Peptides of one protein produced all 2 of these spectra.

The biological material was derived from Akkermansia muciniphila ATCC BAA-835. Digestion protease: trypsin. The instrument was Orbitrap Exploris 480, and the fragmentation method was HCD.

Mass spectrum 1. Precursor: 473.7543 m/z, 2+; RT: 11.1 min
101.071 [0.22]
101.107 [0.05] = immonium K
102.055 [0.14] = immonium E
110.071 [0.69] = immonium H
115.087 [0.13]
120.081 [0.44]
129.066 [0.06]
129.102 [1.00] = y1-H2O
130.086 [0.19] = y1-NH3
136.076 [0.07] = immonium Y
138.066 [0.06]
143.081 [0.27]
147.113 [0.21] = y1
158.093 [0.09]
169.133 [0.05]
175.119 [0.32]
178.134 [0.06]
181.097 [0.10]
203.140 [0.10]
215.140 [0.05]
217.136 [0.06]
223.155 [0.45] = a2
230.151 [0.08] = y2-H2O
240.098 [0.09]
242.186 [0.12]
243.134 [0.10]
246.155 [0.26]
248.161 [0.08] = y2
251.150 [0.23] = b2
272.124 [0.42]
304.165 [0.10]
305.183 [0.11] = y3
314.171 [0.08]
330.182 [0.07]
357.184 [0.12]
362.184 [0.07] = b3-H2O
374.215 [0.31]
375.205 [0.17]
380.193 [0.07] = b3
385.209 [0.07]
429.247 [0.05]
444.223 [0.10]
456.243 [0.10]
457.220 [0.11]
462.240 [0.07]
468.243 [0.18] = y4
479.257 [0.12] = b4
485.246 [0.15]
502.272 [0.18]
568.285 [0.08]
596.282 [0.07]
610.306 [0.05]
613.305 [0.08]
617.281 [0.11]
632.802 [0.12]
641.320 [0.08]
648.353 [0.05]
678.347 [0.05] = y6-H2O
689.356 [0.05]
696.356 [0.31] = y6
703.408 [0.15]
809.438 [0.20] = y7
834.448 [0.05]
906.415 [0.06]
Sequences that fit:
1. HIEVYGTK	0.99

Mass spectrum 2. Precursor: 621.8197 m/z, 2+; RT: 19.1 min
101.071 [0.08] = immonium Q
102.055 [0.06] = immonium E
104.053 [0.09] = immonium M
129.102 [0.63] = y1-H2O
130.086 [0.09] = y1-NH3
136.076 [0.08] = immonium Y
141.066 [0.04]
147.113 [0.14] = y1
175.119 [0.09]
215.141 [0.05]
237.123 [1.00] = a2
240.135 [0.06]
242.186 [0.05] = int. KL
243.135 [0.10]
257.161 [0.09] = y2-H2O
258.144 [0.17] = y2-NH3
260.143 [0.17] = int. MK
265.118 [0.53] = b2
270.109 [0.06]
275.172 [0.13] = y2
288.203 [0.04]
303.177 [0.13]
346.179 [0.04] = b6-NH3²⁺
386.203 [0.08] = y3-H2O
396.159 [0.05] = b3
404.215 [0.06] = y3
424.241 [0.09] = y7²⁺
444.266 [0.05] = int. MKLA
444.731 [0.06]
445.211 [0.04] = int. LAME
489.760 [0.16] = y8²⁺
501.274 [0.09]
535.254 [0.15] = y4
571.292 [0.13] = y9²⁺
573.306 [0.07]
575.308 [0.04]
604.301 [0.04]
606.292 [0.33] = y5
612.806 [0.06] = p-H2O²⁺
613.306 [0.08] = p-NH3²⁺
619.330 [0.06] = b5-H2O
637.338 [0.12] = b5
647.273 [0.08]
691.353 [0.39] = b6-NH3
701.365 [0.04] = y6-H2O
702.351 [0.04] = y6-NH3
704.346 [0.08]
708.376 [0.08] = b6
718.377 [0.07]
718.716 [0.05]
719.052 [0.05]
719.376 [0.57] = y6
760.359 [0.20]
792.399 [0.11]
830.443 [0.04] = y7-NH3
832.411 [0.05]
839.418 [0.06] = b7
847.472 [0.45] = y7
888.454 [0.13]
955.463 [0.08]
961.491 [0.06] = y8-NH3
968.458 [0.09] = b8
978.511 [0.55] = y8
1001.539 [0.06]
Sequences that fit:
1. TYMKLAMEQK	0.90

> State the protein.
Oxidoreductase domain protein (Amuc_2166, B2UPU5).

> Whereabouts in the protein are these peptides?
TYMKLAMEQK (20-29), HIEVYGTK (324-331).

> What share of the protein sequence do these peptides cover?
18 of 440 residues covered (4%).